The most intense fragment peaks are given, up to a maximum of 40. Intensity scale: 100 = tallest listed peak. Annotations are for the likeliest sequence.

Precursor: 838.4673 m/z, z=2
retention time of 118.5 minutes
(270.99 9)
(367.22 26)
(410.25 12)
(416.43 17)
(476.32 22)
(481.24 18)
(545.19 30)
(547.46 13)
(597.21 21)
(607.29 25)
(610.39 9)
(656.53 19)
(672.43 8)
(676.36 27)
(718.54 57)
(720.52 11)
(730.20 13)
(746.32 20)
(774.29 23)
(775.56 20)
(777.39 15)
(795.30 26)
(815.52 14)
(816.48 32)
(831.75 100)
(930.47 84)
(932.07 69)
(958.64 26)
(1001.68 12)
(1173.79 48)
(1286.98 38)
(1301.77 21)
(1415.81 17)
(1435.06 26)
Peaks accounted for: 476.32: y(4); 718.54: y(6); 831.75: y(7); 416.43: y(7)^2; 930.47: y(8); 1001.68: y(9); 1173.79: y(11); 1286.98: y(12); 746.32: b(7); 958.64: b(9); 1301.77: b(12); 1415.81: y(13)-18
Peptide: LEFLGDAVLELTISR, near certain
Modified residues: none
Formula: C76H126N18O24
Calculated monoisotopic mass: 1674.9192 Da
Share of listed intensity explained: 50%
Protein: Ribonuclease 3 (rnc, P51833)
Protein positions: 61-75
Precursor neutral mass: 1674.920 Da
Residues whose order the peaks leave open: L1-F3, G5-D6, E10-L11, I13-R15

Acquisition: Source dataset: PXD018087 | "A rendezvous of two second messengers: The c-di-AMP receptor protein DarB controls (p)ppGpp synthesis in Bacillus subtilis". Sample source (organism): Bacillus subtilis subsp. subtilis str. 168. Conditions of this sample: strain: 168; material: affinity pull-down eluate; extract: SDS-PAGE gel band, in-gel trypsin digest. Digestion was done with trypsin. These are CID spectra. Fragments were measured at unit resolution, so match them within 0.5 m/z.